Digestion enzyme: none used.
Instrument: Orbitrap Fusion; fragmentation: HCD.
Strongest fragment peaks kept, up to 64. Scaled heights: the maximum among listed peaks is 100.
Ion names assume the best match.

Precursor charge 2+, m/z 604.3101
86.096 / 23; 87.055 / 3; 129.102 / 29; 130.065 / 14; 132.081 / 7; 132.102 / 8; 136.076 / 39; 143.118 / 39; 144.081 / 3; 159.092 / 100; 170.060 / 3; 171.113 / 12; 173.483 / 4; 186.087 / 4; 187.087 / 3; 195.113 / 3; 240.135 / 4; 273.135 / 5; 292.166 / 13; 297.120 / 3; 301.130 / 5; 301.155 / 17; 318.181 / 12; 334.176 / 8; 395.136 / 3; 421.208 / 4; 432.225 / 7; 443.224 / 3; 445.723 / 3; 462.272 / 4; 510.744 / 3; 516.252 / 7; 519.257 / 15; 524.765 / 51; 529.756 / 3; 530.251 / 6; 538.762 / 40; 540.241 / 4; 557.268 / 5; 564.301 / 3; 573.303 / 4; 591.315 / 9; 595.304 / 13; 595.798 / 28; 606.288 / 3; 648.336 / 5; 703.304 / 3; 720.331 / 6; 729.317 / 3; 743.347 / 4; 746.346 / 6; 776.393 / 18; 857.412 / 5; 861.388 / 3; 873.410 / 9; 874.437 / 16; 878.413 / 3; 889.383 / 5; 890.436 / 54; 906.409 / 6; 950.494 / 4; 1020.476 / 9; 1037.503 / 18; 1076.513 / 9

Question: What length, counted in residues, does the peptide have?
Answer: It has 10 residues.

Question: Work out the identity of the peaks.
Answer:
86.096 Imm-L/I
87.055 Imm-N
132.102 y1
136.076 Imm-Y
143.118 a2
159.092 Imm-W
171.113 b2
186.087 int GQ
273.135 int NW-CO
292.166 int YK
301.130 int NW
318.181 y2
334.176 b3
421.208 int YKE
432.225 y3
443.224 int KEGQ
445.723 b8^2+
462.272 b4
510.744 y8-NH3^2+
519.257 y8^2+
529.756 b9-H2O^2+
530.251 b9-NH3^2+
538.762 b9^2+
573.303 b5-H2O
591.315 b5
595.304 p-H2O^2+
595.798 p-NH3^2+
648.336 b6
729.317 y6-NH3
746.346 y6
776.393 b7
857.412 y7-NH3
873.410 b8-NH3
874.437 y7
890.436 b8
1020.476 y8-NH3
1037.503 y8
1076.513 b9

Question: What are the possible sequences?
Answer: GLYKEGQNWL (very high, 99%)